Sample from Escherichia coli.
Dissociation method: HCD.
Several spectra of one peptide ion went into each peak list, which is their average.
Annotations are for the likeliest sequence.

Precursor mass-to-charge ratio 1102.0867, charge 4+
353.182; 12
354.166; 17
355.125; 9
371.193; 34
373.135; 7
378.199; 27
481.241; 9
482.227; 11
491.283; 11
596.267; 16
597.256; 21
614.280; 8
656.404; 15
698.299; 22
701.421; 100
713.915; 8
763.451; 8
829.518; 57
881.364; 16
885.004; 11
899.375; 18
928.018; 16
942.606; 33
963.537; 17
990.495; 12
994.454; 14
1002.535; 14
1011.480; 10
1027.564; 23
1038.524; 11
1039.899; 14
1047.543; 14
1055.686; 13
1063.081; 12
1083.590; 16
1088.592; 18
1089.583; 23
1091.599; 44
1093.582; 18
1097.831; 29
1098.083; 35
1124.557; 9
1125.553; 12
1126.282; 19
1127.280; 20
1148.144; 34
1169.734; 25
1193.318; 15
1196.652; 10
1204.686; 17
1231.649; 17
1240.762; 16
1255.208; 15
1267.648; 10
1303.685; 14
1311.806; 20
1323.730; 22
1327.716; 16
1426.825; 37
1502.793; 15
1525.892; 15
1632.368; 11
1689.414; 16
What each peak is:
- y4, 378.20
- y5 +L, 491.28
- y7 +PL, 701.42
- y8 +K, 829.52
- y9 +I, 942.61
- y10 +L, 1055.69
- y11 +N, 1169.73
- y12 +A, 1240.76
- y13 +A, 1311.81
- y13^2, 656.40
- y14 +D, 1426.83
- y14^2, 713.92
- y15 +V, 1525.89
- y15^2, 763.45
- y19^2, 928.02
- y20^2 +A, 963.54
- y22^2 +GA, 1027.56
- y23^2 +A, 1063.08
- y24^2 +G, 1091.60
- y25^2 +I, 1148.14
- y26^2 +I, 1204.69
- y27^2 +T, 1255.21
- y28^2 +H, 1323.73
- y33^2, 1632.37
- y33^3, 1088.59
- y34^3 +L, 1126.28
- b3 +QLE, 371.19
- b5 +QD, 614.28
- b3-H2O, 353.18
- b3-NH3, 354.17
- b4-H2O, 481.24
- b4-NH3, 482.23
- b5-H2O, 596.27
- b5-NH3, 597.26
- b6-NH3, 698.30
- b8-NH3, 899.38
- b9-H2O, 1011.48
- b10-H2O, 1124.56
- b10-NH3, 1125.55
- b17-H2O^2, 990.50
- b23-H2O^2, 1231.65
- b24-NH3^2, 1267.65
- parent-NH3^4, 1097.83
- internal EQD-H2O, 355.13
- internal EQD, 373.14
- parent-NH3^4 13C, 1098.08
Peptide call: QLEQDTNSILFIDEIHTIIGAGAASGGQVDAANLIKPLLSSGK, 99%
PTMs: none
Explained intensity: 79%
Order not fixed by the main ion series: Q1-E3, Q4-D5, T6-I9, F11-I15, G22-A23, S25-Q28, P37-L38, S40-K43